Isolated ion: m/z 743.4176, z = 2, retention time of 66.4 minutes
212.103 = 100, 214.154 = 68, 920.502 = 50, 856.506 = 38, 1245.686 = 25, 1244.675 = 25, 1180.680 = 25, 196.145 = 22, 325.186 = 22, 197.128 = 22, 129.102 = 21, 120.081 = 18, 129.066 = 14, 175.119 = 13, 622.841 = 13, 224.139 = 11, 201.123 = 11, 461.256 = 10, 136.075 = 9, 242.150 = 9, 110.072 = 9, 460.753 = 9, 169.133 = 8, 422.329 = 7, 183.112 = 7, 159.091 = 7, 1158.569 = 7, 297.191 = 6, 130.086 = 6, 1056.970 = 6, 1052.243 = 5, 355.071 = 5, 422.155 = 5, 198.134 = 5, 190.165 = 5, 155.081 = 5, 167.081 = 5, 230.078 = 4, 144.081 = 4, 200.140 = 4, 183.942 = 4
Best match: QIPNIPFQM[Oxidation]LLR (confidence 90%)
Monoisotopic mass: 1484.8174 Da
Precursor mass error: +2.2 ppm
Bonds covered: 3 of 11
Protein match: Pyruvate carboxylase, mitochondrial isoform X1 (LOC103506729, A0A3Q0IMQ9)
Location: 651-662
Protein's organism: Diaphorina citri
Measured neutral mass: 1484.821 Da
Residues whose order the peaks leave open: Q1-I2, P3-I5, P6-L11
Fragment matches:
  120.081 imm. F
  175.119 y1
  214.154 a2
  224.139 b2-H2O
  242.150 b2
  325.186 internal IPN
  460.753 y7++
  622.841 y10++
  856.506 y7-CH4SO
  920.502 y7
  1180.680 y10-CH4SO
  1244.675 y10
  1245.686 y10 13C

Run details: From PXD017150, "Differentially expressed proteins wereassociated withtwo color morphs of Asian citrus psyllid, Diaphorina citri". Source organism: Diaphorina citri. Whole psyllids cryoground, TCA/acetone precipitation, urea/TEAB resuspension, DTT reduction, MMTS alkylation, trypsin digestion, MCX SPE cleanup; LC-MS/MS on a Q Exactive. The proteins underwent trypsin digestion. Run on Q Exactive.